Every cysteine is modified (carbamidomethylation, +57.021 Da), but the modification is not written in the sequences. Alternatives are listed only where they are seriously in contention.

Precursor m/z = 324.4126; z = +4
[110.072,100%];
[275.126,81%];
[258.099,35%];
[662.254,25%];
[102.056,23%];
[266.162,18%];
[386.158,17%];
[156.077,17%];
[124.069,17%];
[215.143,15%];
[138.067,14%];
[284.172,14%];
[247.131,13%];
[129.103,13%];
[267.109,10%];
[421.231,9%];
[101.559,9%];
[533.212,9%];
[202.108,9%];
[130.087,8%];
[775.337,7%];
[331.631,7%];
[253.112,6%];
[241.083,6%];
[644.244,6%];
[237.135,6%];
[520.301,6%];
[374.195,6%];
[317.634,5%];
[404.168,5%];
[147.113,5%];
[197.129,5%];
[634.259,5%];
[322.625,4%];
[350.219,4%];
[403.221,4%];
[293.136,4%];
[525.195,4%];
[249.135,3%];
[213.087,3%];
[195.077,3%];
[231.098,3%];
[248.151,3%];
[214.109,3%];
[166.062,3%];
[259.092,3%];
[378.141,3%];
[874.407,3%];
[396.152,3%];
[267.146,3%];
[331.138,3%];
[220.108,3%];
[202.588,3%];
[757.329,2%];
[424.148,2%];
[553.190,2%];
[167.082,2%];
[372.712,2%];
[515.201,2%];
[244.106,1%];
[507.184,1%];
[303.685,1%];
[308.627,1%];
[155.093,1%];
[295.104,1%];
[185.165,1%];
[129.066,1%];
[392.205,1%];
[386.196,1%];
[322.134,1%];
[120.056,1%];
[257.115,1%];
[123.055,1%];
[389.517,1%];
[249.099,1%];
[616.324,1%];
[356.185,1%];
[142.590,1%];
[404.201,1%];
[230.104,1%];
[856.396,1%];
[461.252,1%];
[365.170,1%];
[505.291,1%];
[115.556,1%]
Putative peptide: HHEEEIVHHK
Est. probability: 0.99
Mods: none
Elemental formula: C56H83N19O17
Monoisotopic mass: 1293.6214 Da
Precursor mass error: -0.1 ppm
From protein: ATPase inhibitor, mitochondrial (ATP5IF1, Q9UII2)
Protein's organism: Homo sapiens
Order not shown by the fragments: none
Labelled peaks:
147.113 y1 +K
284.172 y2 +H
142.590 y2^2+
421.231 y3 +H
520.301 y4 +V
275.126 b2 +HH
138.067 b2^2+
404.168 b3 +E
202.588 b3^2+
533.212 b4 +E
267.109 b4^2+
662.254 b5 +E
331.631 b5^2+
775.337 b6 +I
874.407 b7 +V
129.103 y1-18
130.087 y1-17
266.162 y2-18
267.146 y2-17
403.221 y3-18
404.201 y3-17
372.712 y6-18^2+
257.115 b2-18
386.158 b3-18
515.201 b4-18
644.244 b5-18
322.625 b5-18^2+
757.329 b6-18
856.396 b7-18
247.131 a2
634.259 a5
231.098 internal EE-28
237.135 internal VH
241.083 internal EE-18
259.092 internal EE
350.219 internal IVH
374.195 internal VHH
378.141 internal HEE-18
396.152 internal HEE
525.195 internal HEEE
102.056 imm(E)
110.072 imm(H)

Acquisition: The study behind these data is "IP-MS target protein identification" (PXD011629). Sample details: material: SDS-PAGE gel band of immunoprecipitate; treatment: immunoprecipitation with monoclonal antibody; extract: antibody pull-down, in-gel digest. Proteins were digested with trypsin. The peptide ions were fragmented by HCD.